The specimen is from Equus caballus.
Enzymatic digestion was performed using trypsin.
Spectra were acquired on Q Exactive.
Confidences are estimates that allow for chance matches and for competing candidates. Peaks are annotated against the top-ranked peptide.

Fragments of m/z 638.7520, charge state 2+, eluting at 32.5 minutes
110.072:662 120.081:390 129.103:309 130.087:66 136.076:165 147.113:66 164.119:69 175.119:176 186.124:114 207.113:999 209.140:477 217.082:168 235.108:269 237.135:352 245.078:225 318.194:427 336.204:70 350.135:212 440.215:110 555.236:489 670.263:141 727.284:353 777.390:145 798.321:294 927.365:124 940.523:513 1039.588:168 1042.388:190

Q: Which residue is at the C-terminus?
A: Arginine (R)

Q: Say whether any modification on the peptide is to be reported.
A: Yes - deamidation on N7 and carbamidomethylation on C10.

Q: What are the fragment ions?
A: 120.081 (immonium F); 136.076 (immonium Y); 175.119 (y1); 207.113 (a2); 217.082 (int. DE-CO); 235.108 (b2); 245.078 (int. DE); 350.135 (b3); 555.236 (y4); 670.263 (y5); 727.284 (y6); 798.321 (y7); 927.365 (y8); 1042.388 (y9)

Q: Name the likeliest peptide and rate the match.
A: SFDEAGN[Deamidated]GYC[Carbamidomethyl]R
Match confidence: high, 99%